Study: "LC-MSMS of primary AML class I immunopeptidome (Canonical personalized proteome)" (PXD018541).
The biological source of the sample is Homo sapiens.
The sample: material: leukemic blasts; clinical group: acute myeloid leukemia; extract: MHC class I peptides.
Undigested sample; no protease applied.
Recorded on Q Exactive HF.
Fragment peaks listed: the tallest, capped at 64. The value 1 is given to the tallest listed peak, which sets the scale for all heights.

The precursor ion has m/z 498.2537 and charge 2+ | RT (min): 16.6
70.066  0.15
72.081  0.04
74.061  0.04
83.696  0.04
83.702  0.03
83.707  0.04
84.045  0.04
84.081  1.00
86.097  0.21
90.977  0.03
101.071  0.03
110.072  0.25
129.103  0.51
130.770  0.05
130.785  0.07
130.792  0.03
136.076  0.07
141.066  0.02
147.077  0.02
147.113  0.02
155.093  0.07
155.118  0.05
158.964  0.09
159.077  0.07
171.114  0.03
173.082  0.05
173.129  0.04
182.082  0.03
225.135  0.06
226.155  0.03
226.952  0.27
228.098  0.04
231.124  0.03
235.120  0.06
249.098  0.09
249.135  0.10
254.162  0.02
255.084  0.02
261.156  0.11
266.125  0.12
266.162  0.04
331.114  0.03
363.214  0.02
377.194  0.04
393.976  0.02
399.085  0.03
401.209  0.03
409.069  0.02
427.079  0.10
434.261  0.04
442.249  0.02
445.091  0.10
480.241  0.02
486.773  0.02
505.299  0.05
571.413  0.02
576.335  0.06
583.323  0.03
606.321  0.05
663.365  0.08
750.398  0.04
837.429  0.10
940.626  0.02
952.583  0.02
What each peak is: 84.08 (K-NH3 immonium); 129.10 (y1-H2O); 86.10 (L/I immonium); 837.43 (y9); 663.37 (y7); 159.08 (b2); 576.34 (y6); 505.30 (y5); 74.06 (T immonium); 434.26 (y4); 750.40 (y8); 228.10 (b3-H2O); 141.07 (b2-H2O); 147.11 (y1)
Call: GTSSSAASSLK, probability 0.90
Theoretical neutral mass: 994.4931 Da
Cleavages seen: 7 of 10
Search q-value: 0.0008
Stretches of unproven order: G1-T2, S8-L10